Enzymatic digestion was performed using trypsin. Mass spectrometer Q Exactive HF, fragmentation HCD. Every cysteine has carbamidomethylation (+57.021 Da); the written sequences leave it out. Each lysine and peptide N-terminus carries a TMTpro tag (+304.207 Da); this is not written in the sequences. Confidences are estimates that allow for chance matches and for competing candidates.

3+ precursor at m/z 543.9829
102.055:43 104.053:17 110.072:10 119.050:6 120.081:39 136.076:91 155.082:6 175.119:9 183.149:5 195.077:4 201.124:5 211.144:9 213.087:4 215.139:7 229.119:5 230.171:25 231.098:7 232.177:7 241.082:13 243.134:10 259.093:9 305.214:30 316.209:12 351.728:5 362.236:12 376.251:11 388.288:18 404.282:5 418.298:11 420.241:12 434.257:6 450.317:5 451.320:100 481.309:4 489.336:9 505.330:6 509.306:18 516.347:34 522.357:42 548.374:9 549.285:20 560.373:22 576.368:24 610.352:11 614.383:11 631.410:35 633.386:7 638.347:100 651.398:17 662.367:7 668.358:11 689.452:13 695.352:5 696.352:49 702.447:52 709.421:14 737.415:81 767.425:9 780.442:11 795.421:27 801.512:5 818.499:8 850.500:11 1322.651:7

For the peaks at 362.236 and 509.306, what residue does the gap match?
The interval measures 147.070 and matches phenylalanine (F), residue mass 147.068.

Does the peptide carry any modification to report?
No modifications to list.

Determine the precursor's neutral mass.
1628.927 Da, found by subtracting 1.00728 from the m/z and multiplying the difference by 3.

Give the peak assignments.
451.32 = y1 +K; 522.36 = y2 +A; 651.40 = y3 +E; 780.44 = y4 +E; 362.24 = b1 +G; 509.31 = b2 +F; 638.35 = b3 +E; 737.42 = b4 +V; 850.50 = b5 +I; 505.33 = y2-NH3; 633.39 = y3-H2O; 481.31 = a2; 610.35 = a3; 709.42 = a4; 102.06 = imm. E; 120.08 = imm. F; 305.21 = intact tag

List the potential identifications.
{"GFEVIEEAK": "99%"}

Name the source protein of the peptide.
Peroxidase 69 (PER69, Q96511), residues 107 to 115 (shared; other genes: 1).

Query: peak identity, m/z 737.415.
Peak m/z 737.415 -> b4: the first 4 residues (GFEV), charge 1+.

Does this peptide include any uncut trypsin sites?
No site was missed.

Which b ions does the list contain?
b1, b2, b3, b4 and b5.